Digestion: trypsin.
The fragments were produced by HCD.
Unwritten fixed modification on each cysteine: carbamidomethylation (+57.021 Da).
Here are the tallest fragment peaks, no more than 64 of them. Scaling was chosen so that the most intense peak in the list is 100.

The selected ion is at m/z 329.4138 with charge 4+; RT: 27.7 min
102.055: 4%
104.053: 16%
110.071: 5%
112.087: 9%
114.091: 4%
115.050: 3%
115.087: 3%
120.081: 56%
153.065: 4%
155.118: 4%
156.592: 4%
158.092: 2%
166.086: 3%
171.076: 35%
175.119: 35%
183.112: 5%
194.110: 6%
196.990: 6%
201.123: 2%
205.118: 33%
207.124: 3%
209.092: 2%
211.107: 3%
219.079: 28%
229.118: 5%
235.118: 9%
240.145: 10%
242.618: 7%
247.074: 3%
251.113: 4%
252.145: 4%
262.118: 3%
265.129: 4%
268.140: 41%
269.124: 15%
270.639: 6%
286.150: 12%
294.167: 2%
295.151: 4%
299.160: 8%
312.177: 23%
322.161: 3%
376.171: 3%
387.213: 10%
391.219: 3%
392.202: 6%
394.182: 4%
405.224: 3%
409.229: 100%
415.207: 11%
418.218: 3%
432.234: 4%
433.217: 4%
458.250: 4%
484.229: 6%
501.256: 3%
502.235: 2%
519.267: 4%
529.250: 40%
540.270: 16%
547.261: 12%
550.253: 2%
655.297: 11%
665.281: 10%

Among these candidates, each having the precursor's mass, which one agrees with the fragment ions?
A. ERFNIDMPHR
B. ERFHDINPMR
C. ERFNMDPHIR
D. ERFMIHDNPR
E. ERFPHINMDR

Answer: A (ERFNIDMPHR). The matched b and y ions number 12 for A, 3 for B, 4 for C, 3 for D and 3 for E.

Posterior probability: 99%
Interpreted peaks:
a1+	102.055
M immonium	104.053
H immonium	110.071
R-NH3 immonium	112.087
F immonium	120.081
y2++	156.592
y1-NH3+	158.092
y1+	175.119
internal ID-CO	201.123
y3++	205.118
internal PH-CO	207.124
internal DM-CO	219.079
internal ID	229.118
internal PH	235.118
internal DM	247.074
internal FN	262.118
b4-H2O++	265.129
b2-H2O+	268.140
b2-NH3+	269.124
y4++	270.639
b2+	286.150
y2-H2O+	294.167
y2-NH3+	295.151
y2+	312.177
b5-NH3++	322.161
y3-H2O+	391.219
y3-NH3+	392.202
a3+	405.224
y3+	409.229
b3-H2O+	415.207
internal RFN	418.218
b3+	433.217
b8++	502.235
a4+	519.267
b4-H2O+	529.250
y4+	540.270
b4+	547.261
y5+	655.297